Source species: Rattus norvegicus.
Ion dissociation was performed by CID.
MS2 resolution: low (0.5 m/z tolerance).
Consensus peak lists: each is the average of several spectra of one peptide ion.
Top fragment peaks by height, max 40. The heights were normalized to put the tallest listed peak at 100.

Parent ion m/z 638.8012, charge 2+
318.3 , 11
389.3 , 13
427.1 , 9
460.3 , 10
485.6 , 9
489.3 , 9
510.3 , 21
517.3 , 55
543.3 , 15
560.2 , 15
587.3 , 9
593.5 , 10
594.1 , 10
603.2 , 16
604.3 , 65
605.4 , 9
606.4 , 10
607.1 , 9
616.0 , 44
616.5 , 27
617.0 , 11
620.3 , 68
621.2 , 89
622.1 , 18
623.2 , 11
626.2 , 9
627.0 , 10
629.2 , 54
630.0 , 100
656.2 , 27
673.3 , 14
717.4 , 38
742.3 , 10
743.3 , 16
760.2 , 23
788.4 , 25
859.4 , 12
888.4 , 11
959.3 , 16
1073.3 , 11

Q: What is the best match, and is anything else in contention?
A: AENCAALSGAANGK
How sure: 0.99

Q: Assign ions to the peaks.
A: y3 at 318.3, y4 at 389.3, y5 at 460.3, b5 at 489.3, y6 at 517.3, b6 at 560.2, y7-17 at 587.3, y13^2+ at 603.2, y7 at 604.3, y7 M+1 at 605.4, precursor-18^2+ at 630.0, b7-17 at 656.2, b7 at 673.3, y8 at 717.4, b8-18 at 742.3, b8-17 at 743.3, b8 at 760.2, y9 at 788.4, y10 at 859.4, b10 at 888.4, b11 at 959.3